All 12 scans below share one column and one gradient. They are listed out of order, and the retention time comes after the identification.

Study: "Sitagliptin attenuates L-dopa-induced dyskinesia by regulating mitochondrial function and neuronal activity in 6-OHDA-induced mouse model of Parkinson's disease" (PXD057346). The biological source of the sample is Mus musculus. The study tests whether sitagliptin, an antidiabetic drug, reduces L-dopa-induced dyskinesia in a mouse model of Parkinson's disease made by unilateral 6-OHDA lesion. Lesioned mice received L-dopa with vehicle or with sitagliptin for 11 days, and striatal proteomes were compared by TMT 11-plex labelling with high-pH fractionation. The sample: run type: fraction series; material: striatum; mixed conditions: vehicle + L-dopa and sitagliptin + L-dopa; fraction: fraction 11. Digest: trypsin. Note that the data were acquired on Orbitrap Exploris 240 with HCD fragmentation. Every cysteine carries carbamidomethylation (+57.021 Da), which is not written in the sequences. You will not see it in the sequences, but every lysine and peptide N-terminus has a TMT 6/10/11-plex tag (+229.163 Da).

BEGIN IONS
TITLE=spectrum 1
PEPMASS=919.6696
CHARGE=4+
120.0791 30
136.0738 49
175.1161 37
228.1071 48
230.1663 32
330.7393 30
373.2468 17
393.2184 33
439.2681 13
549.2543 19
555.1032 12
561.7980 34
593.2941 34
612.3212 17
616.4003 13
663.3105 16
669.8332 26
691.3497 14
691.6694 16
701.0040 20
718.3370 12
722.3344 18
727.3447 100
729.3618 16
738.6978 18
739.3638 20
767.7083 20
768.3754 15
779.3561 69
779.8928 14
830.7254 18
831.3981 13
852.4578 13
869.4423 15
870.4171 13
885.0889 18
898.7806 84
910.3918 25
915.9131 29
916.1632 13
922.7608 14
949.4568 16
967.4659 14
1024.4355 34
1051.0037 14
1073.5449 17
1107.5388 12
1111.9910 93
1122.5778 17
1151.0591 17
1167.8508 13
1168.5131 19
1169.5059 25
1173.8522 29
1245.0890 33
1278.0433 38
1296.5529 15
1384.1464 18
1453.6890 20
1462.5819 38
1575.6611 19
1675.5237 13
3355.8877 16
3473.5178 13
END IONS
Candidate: KTGMMDTDDFRACLISMGYNMGEAEFAR
Confidence: 0.99
Annotation:
| m/z | ion |
|---|---|
| 175.1161 | y1+ |
| 393.2184 | y3+ |
| 593.2941 | y5+ |
| 722.3344 | y6+ |
| 779.3561 | y7+ |
| 910.3918 | y8+ |
| 1024.4355 | y9+ |
| 1462.5819 | y13+ |
| 1575.6611 | y14+ |
| 1111.9910 | y19++ |
| 1169.5059 | y20++ |
| 373.2468 | b3++ |
| 1122.5778 | b6+ |
| 561.7980 | b6++ |
| 612.3212 | b7++ |
| 669.8332 | b8++ |
| 1453.6890 | b9+ |
| 727.3447 | b9++ |
| 663.3105 | b13+++ |
| 1051.0037 | b14++ |
| 701.0040 | b14+++ |
| 1107.5388 | b15++ |
| 738.6978 | b15+++ |
| 1151.0591 | b16++ |
| 767.7083 | b16+++ |
| 1245.0890 | b18++ |
| 922.7608 | b20+++ |
| 1167.8508 | b27+++ |
| 718.3370 | b9-H2O++ |
| 870.4171 | b11-NH3++ |
| 120.0791 | Imm-F |
| 136.0738 | Imm-Y |
| 230.1663 | tag ion |
RT (min): 97.5

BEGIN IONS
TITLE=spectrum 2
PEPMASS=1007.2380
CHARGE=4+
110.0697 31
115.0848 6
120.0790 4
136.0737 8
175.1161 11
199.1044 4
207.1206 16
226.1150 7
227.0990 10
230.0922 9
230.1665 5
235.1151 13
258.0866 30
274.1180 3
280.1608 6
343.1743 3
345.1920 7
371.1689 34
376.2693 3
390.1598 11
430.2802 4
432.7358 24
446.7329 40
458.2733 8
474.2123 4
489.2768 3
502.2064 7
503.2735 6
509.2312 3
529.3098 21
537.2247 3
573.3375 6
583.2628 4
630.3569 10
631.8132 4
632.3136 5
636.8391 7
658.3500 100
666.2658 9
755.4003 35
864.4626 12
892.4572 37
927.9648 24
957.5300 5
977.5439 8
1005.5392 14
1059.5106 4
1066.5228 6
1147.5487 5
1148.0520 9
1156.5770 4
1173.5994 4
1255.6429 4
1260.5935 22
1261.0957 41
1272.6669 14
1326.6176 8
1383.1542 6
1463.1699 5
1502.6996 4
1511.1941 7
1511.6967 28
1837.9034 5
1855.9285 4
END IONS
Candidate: DIAEPHIPCLMPEYFEPQIEDVSEAALEERIR
Confidence: 0.99
Annotation:
| m/z | ion |
|---|---|
| 175.1161 | y1+ |
| 573.3375 | y4+ |
| 957.5300 | y8+ |
| 1173.5994 | y10+ |
| 1272.6669 | y11+ |
| 636.8391 | y11++ |
| 927.9648 | y16++ |
| 1147.5487 | y19++ |
| 1260.5935 | y21++ |
| 1511.1941 | y25++ |
| 345.1920 | b1+ |
| 458.2733 | b2+ |
| 529.3098 | b3+ |
| 658.3500 | b4+ |
| 755.4003 | b5+ |
| 892.4572 | b6+ |
| 446.7329 | b6++ |
| 1005.5392 | b7+ |
| 503.2735 | b7++ |
| 631.8132 | b9++ |
| 1156.5770 | y10-NH3+ |
| 1255.6429 | y11-NH3+ |
| 1837.9034 | y16-NH3+ |
| 430.2802 | a2+ |
| 630.3569 | a4+ |
| 864.4626 | a6+ |
| 977.5439 | a7+ |
| 199.1044 | internal EP-CO |
| 207.1206 | internal PH-CO |
| 226.1150 | internal PQ |
| 227.0990 | internal EP |
| 230.0922 | internal PC-CO |
| 235.1151 | internal PH |
| 258.0866 | internal PC |
| 274.1180 | internal CL |
| 371.1689 | internal IPC |
| 390.1598 | internal PEY |
| 502.2064 | internal PCLM |
| 537.2247 | internal PEYF |
| 583.2628 | internal PQIED |
| 666.2658 | internal PEYFE |
| 110.0697 | Imm-H |
| 120.0790 | Imm-F |
| 136.0737 | Imm-Y |
| 230.1665 | tag ion |
| 632.3136 | b9++ 13C |
| 1148.0520 | y19++ 13C |
| 1261.0957 | y21++ 13C |
RT (min): 106.9

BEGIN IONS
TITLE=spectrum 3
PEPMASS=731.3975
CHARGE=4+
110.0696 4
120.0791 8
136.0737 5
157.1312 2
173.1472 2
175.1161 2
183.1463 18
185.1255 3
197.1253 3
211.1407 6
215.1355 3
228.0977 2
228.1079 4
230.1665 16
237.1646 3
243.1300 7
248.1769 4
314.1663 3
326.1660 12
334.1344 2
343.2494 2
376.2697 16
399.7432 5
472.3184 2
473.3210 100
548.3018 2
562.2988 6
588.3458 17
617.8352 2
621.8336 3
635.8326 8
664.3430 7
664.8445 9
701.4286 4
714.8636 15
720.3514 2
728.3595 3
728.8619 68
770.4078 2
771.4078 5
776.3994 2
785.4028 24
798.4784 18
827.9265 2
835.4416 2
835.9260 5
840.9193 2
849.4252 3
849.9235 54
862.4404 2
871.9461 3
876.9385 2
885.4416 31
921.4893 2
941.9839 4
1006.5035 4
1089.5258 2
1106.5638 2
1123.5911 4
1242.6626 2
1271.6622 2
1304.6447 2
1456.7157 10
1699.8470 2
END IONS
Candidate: IREYFGQFGEIEAIELPIDPK
Confidence: 0.99
Annotation:
| m/z | ion |
|---|---|
| 376.2697 | y1+ |
| 473.3210 | y2+ |
| 237.1646 | y2++ |
| 588.3458 | y3+ |
| 701.4286 | y4+ |
| 798.4784 | y5+ |
| 399.7432 | y5++ |
| 343.2494 | b1+ |
| 1123.5911 | b7+ |
| 562.2988 | b7++ |
| 635.8326 | b8++ |
| 664.3430 | b9++ |
| 1456.7157 | b10+ |
| 728.8619 | b10++ |
| 785.4028 | b11++ |
| 849.9235 | b12++ |
| 885.4416 | b13++ |
| 941.9839 | b14++ |
| 1006.5035 | b15++ |
| 921.4893 | b5-NH3+ |
| 1106.5638 | b7-NH3+ |
| 720.3514 | b10-NH3++ |
| 776.3994 | b11-H2O++ |
| 840.9193 | b12-H2O++ |
| 157.1312 | internal AI-CO |
| 183.1463 | internal LP-CO |
| 185.1255 | internal AI |
| 211.1407 | internal LP |
| 215.1355 | internal EI-CO |
| 243.1300 | internal EI |
| 314.1663 | internal IEA |
| 326.1660 | internal PID |
| 334.1344 | internal FGE |
| 120.0791 | Imm-F |
| 136.0737 | Imm-Y |
| 230.1665 | tag ion |
| 664.8445 | b9++ 13C |
RT (min): 109.0

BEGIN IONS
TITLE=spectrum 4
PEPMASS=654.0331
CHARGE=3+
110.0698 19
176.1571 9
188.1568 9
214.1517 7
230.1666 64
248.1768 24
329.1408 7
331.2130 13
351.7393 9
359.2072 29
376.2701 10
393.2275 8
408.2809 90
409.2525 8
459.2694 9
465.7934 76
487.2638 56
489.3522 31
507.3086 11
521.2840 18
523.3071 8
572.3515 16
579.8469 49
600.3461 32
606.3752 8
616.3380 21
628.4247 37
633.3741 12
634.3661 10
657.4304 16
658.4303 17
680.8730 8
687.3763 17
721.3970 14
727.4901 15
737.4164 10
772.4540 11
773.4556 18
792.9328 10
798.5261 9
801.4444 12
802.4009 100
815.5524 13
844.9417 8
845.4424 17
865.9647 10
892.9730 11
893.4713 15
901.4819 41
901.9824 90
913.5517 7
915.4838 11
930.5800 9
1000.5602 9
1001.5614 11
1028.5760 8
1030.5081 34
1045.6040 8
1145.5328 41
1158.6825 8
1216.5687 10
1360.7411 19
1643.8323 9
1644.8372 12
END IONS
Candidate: EQISDIDDAVRKL
Confidence: 0.99
Annotation:
| m/z | ion |
|---|---|
| 489.3522 | y2+ |
| 815.5524 | y5+ |
| 408.2809 | y5++ |
| 930.5800 | y6+ |
| 465.7934 | y6++ |
| 1045.6040 | y7+ |
| 523.3071 | y7++ |
| 1158.6825 | y8+ |
| 579.8469 | y8++ |
| 1360.7411 | y10+ |
| 680.8730 | y10++ |
| 737.4164 | y11++ |
| 801.4444 | y12++ |
| 359.2072 | b1+ |
| 487.2638 | b2+ |
| 600.3461 | b3+ |
| 687.3763 | b4+ |
| 802.4009 | b5+ |
| 915.4838 | b6+ |
| 1030.5081 | b7+ |
| 1145.5328 | b8+ |
| 1216.5687 | b9+ |
| 628.4247 | y3-NH3+ |
| 727.4901 | y4-NH3+ |
| 798.5261 | y5-NH3+ |
| 913.5517 | y6-NH3+ |
| 1028.5760 | y7-NH3+ |
| 792.9328 | y12-NH3++ |
| 331.2130 | a1+ |
| 459.2694 | a2+ |
| 572.3515 | a3+ |
| 230.1666 | tag ion |
RT (min): 70.5

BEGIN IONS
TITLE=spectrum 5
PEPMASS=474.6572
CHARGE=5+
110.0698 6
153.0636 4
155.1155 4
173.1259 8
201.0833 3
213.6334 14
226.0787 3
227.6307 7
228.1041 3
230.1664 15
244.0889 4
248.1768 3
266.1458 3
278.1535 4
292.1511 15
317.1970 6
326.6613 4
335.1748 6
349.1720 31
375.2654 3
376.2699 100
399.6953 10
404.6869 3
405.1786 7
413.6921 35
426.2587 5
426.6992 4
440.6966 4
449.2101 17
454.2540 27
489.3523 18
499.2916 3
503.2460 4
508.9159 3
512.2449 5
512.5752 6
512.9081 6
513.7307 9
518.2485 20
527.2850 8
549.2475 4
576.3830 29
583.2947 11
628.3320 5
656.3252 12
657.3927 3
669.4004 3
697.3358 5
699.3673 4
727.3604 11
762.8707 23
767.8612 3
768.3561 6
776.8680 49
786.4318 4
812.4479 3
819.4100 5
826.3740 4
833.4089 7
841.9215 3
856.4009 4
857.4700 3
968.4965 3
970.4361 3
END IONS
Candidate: SHENEAEALRGEIQSLK
Confidence: 0.99
Annotation:
| m/z | ion |
|---|---|
| 376.2699 | y1+ |
| 489.3523 | y2+ |
| 576.3830 | y3+ |
| 317.1970 | b1+ |
| 454.2540 | b2+ |
| 227.6307 | b2++ |
| 583.2947 | b3+ |
| 292.1511 | b3++ |
| 697.3358 | b4+ |
| 349.1720 | b4++ |
| 826.3740 | b5+ |
| 413.6921 | b5++ |
| 449.2101 | b6++ |
| 513.7307 | b7++ |
| 549.2475 | b8++ |
| 776.8680 | b12++ |
| 518.2485 | b12+++ |
| 833.4089 | b13++ |
| 404.6869 | b5-H2O++ |
| 405.1786 | b5-NH3++ |
| 440.6966 | b6-NH3++ |
| 767.8612 | b12-H2O++ |
| 768.3561 | b12-NH3++ |
| 426.2587 | a2+ |
| 201.0833 | internal EA |
| 226.0787 | internal EN-H2O |
| 244.0889 | internal EN |
| 110.0698 | Imm-H |
| 230.1664 | tag ion |
RT (min): 53.5

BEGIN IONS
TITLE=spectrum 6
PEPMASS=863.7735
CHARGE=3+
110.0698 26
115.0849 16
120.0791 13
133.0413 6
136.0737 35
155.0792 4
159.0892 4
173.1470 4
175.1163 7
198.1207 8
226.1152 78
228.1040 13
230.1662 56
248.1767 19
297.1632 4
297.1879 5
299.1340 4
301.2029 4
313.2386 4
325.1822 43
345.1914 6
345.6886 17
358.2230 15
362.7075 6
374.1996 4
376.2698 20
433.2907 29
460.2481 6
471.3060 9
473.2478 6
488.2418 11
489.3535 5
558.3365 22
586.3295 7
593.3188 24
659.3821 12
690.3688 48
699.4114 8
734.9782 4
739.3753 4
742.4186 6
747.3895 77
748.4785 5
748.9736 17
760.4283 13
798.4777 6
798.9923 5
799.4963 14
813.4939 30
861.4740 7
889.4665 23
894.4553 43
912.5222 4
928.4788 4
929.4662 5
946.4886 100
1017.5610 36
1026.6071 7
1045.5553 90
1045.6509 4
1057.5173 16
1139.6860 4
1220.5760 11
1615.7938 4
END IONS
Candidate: QLSTTEGVPQVYYFGPCGK
Confidence: 0.99
Annotation:
| m/z | ion |
|---|---|
| 376.2698 | y1+ |
| 433.2907 | y2+ |
| 593.3188 | y3+ |
| 297.1632 | y3++ |
| 690.3688 | y4+ |
| 345.6886 | y4++ |
| 747.3895 | y5+ |
| 374.1996 | y5++ |
| 894.4553 | y6+ |
| 1057.5173 | y7+ |
| 1220.5760 | y8+ |
| 358.2230 | b1+ |
| 471.3060 | b2+ |
| 558.3365 | b3+ |
| 659.3821 | b4+ |
| 760.4283 | b5+ |
| 889.4665 | b6+ |
| 946.4886 | b7+ |
| 1045.5553 | b8+ |
| 742.4186 | b5-H2O+ |
| 928.4788 | b7-H2O+ |
| 929.4662 | b7-NH3+ |
| 861.4740 | a6+ |
| 1017.5610 | a8+ |
| 155.0792 | internal GP |
| 198.1207 | internal PQ-CO |
| 226.1152 | internal PQ |
| 325.1822 | internal VPQ |
| 488.2418 | internal PQVY |
| 120.0791 | Imm-F |
| 133.0413 | Imm-C(cam) |
| 136.0737 | Imm-Y |
| 230.1662 | tag ion |
RT (min): 85.3

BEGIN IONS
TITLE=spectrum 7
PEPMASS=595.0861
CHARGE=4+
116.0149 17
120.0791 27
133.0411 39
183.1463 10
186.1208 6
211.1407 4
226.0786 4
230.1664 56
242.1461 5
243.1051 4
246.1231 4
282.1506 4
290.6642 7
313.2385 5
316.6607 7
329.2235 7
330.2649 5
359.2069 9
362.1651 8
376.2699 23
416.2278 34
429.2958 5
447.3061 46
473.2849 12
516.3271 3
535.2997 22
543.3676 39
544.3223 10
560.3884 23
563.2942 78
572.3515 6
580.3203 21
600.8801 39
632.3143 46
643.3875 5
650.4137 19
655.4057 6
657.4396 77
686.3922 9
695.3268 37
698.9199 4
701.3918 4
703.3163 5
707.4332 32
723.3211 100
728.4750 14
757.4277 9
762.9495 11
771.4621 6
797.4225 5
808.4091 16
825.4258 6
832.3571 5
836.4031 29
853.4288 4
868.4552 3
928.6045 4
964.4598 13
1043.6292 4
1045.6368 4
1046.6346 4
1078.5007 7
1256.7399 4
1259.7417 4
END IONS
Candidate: EGFCLQNVDKAPLAK
Confidence: 0.99
Annotation:
| m/z | ion |
|---|---|
| 376.2699 | y1+ |
| 447.3061 | y2+ |
| 560.3884 | y3+ |
| 657.4396 | y4+ |
| 329.2235 | y4++ |
| 728.4750 | y5+ |
| 543.3676 | y6++ |
| 600.8801 | y7++ |
| 650.4137 | y8++ |
| 707.4332 | y9++ |
| 771.4621 | y10++ |
| 359.2069 | b1+ |
| 416.2278 | b2+ |
| 563.2942 | b3+ |
| 723.3211 | b4+ |
| 836.4031 | b5+ |
| 964.4598 | b6+ |
| 1078.5007 | b7+ |
| 825.4258 | b10++ |
| 429.2958 | y2-H2O+ |
| 698.9199 | y9-NH3++ |
| 762.9495 | y10-NH3++ |
| 535.2997 | a3+ |
| 695.3268 | a4+ |
| 808.4091 | a5+ |
| 183.1463 | internal PL-CO |
| 211.1407 | internal PL |
| 242.1461 | internal LQ |
| 243.1051 | internal QN |
| 473.2849 | internal DK |
| 544.3223 | internal DKA |
| 572.3515 | internal VDK |
| 643.3875 | internal VDKA |
| 686.3922 | internal NVDK |
| 120.0791 | Imm-F |
| 133.0411 | Imm-C(cam) |
| 230.1664 | tag ion |
RT (min): 68.4

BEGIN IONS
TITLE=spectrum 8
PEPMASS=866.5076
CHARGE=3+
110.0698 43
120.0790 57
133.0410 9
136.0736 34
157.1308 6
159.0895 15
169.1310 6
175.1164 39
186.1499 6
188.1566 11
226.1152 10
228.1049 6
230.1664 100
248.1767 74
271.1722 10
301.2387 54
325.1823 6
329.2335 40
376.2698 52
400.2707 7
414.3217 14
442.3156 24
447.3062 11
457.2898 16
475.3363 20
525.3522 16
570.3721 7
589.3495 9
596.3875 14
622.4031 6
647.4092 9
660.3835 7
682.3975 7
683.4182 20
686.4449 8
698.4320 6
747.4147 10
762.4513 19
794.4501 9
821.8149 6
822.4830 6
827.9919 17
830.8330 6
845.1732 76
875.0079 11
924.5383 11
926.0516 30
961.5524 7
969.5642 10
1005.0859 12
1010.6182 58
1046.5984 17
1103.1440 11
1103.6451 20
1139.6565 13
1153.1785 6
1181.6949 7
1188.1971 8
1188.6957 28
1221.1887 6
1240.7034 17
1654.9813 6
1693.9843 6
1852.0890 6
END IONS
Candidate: VLM(ox)ASPVGKTEPQVLATLLR
Confidence: 0.99
Annotation:
| m/z | ion |
|---|---|
| 175.1164 | y1+ |
| 686.4449 | y6+ |
| 457.2898 | y8++ |
| 1010.6182 | y9+ |
| 1139.6565 | y10+ |
| 1240.7034 | y11+ |
| 1654.9813 | y13+ |
| 827.9919 | y13++ |
| 926.0516 | y15++ |
| 969.5642 | y16++ |
| 1005.0859 | y17++ |
| 329.2335 | b1+ |
| 442.3156 | b2+ |
| 589.3495 | b3+ |
| 660.3835 | b4+ |
| 747.4147 | b5+ |
| 794.4501 | b11++ |
| 271.1722 | y2-NH3+ |
| 525.3522 | b3-CH4SO+ |
| 596.3875 | b4-CH4SO+ |
| 683.4182 | b5-CH4SO+ |
| 301.2387 | a1+ |
| 414.3217 | a2+ |
| 845.1732 | precursor-CH4SO+++ |
| 325.1823 | internal PQV |
| 230.1664 | tag ion |
RT (min): 92.1

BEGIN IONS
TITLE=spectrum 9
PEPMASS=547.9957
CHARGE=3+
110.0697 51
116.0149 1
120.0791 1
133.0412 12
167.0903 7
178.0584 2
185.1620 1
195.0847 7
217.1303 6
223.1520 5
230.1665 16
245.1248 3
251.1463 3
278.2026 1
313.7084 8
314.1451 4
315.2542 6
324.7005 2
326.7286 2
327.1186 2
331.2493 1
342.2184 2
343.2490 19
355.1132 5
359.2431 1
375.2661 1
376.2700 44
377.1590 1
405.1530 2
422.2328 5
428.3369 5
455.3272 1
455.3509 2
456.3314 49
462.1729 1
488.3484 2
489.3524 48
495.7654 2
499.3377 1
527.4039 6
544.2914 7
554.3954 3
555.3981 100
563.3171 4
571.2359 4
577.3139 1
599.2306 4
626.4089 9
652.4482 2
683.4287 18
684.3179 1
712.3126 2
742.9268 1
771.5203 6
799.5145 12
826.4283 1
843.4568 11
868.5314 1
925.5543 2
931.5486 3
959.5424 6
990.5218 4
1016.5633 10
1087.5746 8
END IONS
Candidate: LIVPFCGHIK
Confidence: 0.99
Annotation:
| m/z | ion |
|---|---|
| 376.2700 | y1+ |
| 489.3524 | y2+ |
| 626.4089 | y3+ |
| 313.7084 | y3++ |
| 683.4287 | y4+ |
| 342.2184 | y4++ |
| 843.4568 | y5+ |
| 422.2328 | y5++ |
| 990.5218 | y6+ |
| 495.7654 | y6++ |
| 1087.5746 | y7+ |
| 544.2914 | y7++ |
| 343.2490 | b1+ |
| 456.3314 | b2+ |
| 555.3981 | b3+ |
| 652.4482 | b4+ |
| 799.5145 | b5+ |
| 959.5424 | b6+ |
| 1016.5633 | b7+ |
| 577.3139 | b8++ |
| 359.2431 | y1-NH3+ |
| 826.4283 | y5-NH3+ |
| 315.2542 | a1+ |
| 428.3369 | a2+ |
| 527.4039 | a3+ |
| 771.5203 | a5+ |
| 931.5486 | a6+ |
| 167.0903 | internal GH-CO |
| 195.0847 | internal GH |
| 217.1303 | internal PF-CO |
| 223.1520 | internal HI-CO |
| 245.1248 | internal PF |
| 251.1463 | internal HI |
| 355.1132 | internal CGH |
| 405.1530 | internal PFC |
| 462.1729 | internal PFCG |
| 599.2306 | internal PFCGH |
| 712.3126 | internal PFCGHI |
| 110.0697 | Imm-H |
| 120.0791 | Imm-F |
| 133.0412 | Imm-C(cam) |
| 230.1665 | tag ion |
RT (min): 70.2

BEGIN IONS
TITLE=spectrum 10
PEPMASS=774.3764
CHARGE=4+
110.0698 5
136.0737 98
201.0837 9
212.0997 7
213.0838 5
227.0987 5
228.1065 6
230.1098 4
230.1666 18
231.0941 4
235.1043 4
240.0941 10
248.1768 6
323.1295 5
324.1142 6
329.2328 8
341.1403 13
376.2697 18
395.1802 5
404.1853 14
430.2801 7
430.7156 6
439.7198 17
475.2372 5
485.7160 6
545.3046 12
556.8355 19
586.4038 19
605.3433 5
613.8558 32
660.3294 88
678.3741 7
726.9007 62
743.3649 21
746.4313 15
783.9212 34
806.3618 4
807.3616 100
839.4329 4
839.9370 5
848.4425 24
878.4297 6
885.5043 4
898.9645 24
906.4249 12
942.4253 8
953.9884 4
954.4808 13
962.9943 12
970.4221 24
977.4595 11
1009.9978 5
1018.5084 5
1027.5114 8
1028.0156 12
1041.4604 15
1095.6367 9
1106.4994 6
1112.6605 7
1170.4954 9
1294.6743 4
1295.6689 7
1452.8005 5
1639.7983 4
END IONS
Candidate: VTDDM(ox)YAEQTENPENPLRCPIK
Confidence: 0.99
Annotation:
| m/z | ion |
|---|---|
| 376.2697 | y1+ |
| 586.4038 | y3+ |
| 746.4313 | y4+ |
| 1112.6605 | y7+ |
| 556.8355 | y7++ |
| 613.8558 | y8++ |
| 678.3741 | y9++ |
| 1452.8005 | y10+ |
| 726.9007 | y10++ |
| 783.9212 | y11++ |
| 848.4425 | y12++ |
| 898.9645 | y13++ |
| 962.9943 | y14++ |
| 1027.5114 | y15++ |
| 329.2328 | b1+ |
| 430.2801 | b2+ |
| 545.3046 | b3+ |
| 660.3294 | b4+ |
| 807.3616 | b5+ |
| 970.4221 | b6+ |
| 1041.4604 | b7+ |
| 1170.4954 | b8+ |
| 885.5043 | y5-NH3+ |
| 1095.6367 | y7-NH3+ |
| 605.3433 | y8-NH3++ |
| 839.4329 | y12-H2O++ |
| 839.9370 | y12-NH3++ |
| 953.9884 | y14-H2O++ |
| 954.4808 | y14-NH3++ |
| 1018.5084 | y15-H2O++ |
| 743.3649 | b5-CH4SO+ |
| 906.4249 | b6-CH4SO+ |
| 977.4595 | b7-CH4SO+ |
| 1106.4994 | b8-CH4SO+ |
| 942.4253 | a6+ |
| 201.0837 | internal AE |
| 212.0997 | internal NP |
| 213.0838 | internal TE-H2O |
| 227.0987 | internal PE |
| 230.1098 | internal QT |
| 231.0941 | internal TE |
| 235.1043 | internal YA |
| 323.1295 | internal ENP-H2O |
| 341.1403 | internal ENP |
| 136.0737 | Imm-Y |
| 230.1666 | tag ion |
| 1028.0156 | y15++ 13C |
RT (min): 61.2

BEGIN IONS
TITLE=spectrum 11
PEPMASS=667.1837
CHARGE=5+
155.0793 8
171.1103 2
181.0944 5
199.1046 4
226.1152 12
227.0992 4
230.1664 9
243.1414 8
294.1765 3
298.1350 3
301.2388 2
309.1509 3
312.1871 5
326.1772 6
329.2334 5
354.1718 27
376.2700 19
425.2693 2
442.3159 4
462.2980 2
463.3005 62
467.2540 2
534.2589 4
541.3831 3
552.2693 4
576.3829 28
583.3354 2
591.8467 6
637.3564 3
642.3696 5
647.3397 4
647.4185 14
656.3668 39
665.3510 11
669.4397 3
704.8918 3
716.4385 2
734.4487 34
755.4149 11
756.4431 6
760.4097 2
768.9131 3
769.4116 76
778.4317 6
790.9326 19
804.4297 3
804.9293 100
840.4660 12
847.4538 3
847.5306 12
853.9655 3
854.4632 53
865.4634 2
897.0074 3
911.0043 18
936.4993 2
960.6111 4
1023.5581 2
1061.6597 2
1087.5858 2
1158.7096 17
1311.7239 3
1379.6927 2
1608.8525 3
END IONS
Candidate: VLVQVREEEPEAVLPGAQPTLISAISK
Confidence: 0.99
Annotation:
| m/z | ion |
|---|---|
| 376.2700 | y1+ |
| 463.3005 | y2+ |
| 576.3829 | y3+ |
| 647.4185 | y4+ |
| 734.4487 | y5+ |
| 847.5306 | y6+ |
| 960.6111 | y7+ |
| 1061.6597 | y8+ |
| 1158.7096 | y9+ |
| 756.4431 | y13++ |
| 329.2334 | b1+ |
| 442.3159 | b2+ |
| 541.3831 | b3+ |
| 669.4397 | b4+ |
| 591.8467 | b8++ |
| 1311.7239 | b9+ |
| 656.3668 | b9++ |
| 704.8918 | b10++ |
| 769.4116 | b11++ |
| 1608.8525 | b12+ |
| 804.9293 | b12++ |
| 854.4632 | b13++ |
| 911.0043 | b14++ |
| 1023.5581 | b17++ |
| 1087.5858 | b18++ |
| 716.4385 | y5-H2O+ |
| 583.3354 | b8-NH3++ |
| 760.4097 | b11-H2O++ |
| 301.2388 | a1+ |
| 155.0793 | internal PG |
| 171.1103 | internal AV |
| 181.0944 | internal PT-H2O |
| 199.1046 | internal PT |
| 226.1152 | internal QP |
| 227.0992 | internal EP |
| 294.1765 | internal PTL-H2O |
| 298.1350 | internal PEA |
| 312.1871 | internal PTL |
| 354.1718 | internal PGAQ |
| 425.2693 | internal PTLI |
| 552.2693 | internal PGAQPT |
| 230.1664 | tag ion |
RT (min): 98.0

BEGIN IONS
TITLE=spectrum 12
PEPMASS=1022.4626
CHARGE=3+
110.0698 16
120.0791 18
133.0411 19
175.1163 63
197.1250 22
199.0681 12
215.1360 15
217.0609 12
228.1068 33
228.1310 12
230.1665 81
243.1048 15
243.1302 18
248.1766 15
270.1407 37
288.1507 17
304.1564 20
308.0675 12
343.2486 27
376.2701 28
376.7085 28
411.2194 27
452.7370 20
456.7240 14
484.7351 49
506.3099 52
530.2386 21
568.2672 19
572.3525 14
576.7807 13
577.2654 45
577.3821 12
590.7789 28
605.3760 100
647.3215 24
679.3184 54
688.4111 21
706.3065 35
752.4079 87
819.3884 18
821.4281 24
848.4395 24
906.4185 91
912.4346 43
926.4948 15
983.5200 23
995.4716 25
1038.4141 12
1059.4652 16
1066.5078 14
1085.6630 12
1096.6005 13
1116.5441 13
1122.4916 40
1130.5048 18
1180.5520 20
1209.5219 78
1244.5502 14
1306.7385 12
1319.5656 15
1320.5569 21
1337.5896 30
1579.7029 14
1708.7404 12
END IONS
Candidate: LYVM(ox)CM(ox)ANLEELQSTDSLECLER
Confidence: 0.99
Annotation:
| m/z | ion |
|---|---|
| 175.1163 | y1+ |
| 304.1564 | y2+ |
| 577.2654 | y4+ |
| 706.3065 | y5+ |
| 819.3884 | y6+ |
| 906.4185 | y7+ |
| 1122.4916 | y9+ |
| 1209.5219 | y10+ |
| 1337.5896 | y11+ |
| 1579.7029 | y13+ |
| 1708.7404 | y14+ |
| 343.2486 | b1+ |
| 506.3099 | b2+ |
| 605.3760 | b3+ |
| 752.4079 | b4+ |
| 912.4346 | b5+ |
| 1059.4652 | b6+ |
| 1130.5048 | b7+ |
| 1244.5502 | b8+ |
| 1319.5656 | y11-H2O+ |
| 1320.5569 | y11-NH3+ |
| 688.4111 | b4-CH4SO+ |
| 848.4395 | b5-CH4SO+ |
| 995.4716 | b6-CH4SO+ |
| 1066.5078 | b7-CH4SO+ |
| 1180.5520 | b8-CH4SO+ |
| 577.3821 | a3+ |
| 215.1360 | internal LE-CO |
| 228.1310 | internal NL |
| 243.1302 | internal LE |
| 308.0675 | internal M(ox)C |
| 133.0411 | Imm-C(cam) |
| 230.1665 | tag ion |
RT (min): 94.2